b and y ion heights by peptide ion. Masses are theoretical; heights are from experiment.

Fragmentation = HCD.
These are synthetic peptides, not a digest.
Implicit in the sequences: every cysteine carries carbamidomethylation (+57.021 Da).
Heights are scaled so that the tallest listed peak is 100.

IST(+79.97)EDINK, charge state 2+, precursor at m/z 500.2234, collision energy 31
  147.113=84% <y1+>
  201.123=71% <b2+>
  261.156=81% <y2+>
  374.240=44% <y3+>
  382.137=11% <b3+>
  489.267=70% <y4+>
  618.309=77% <y5+>
  626.207=16% <b5+>
  799.323=16% <y6+>
  886.355=100% <y7+>

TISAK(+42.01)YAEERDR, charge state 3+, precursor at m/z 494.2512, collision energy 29
  175.119=3% <y1+>
  215.139=5% <b2+>
  469.720=3% <y7++>
  554.773=4% <y8++>
  590.291=5% <y9++>
  633.807=100% <y10++>
  690.349=2% <y11++>

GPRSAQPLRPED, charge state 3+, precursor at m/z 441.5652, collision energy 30
  134.045=6% <y1+>
  235.130=8% <b5++>
  299.159=4% <b6++>
  311.183=2% <b3+>
  347.685=3% <b7++>
  360.140=6% <y3+>
  363.693=33% <y6++>
  398.215=3% <b4+>
  469.252=18% <b5+>
  482.278=2% <b9++>
  516.241=16% <y4+>
  584.807=1% <y10++>
  595.325=6% <b11++>
  597.310=26% <b6+>
  629.325=17% <y5+>
  726.378=100% <y6+>

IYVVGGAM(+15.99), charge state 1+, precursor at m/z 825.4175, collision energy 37
  166.053=58% <y1+>
  237.090=25% <y2+>
  277.155=100% <b2+>
  294.112=10% <y3+>
  351.133=19% <y4+>
  376.223=14% <b3+>
  450.202=6% <y5+>

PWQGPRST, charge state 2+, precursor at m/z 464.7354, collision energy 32
  120.066=2% <y1+>
  284.139=37% <b2+>
  412.198=6% <b3+>
  416.209=3% <y7++>
  460.251=8% <y4+>
  517.273=60% <y5+>
  645.331=100% <y6+>
  831.411=71% <y7+>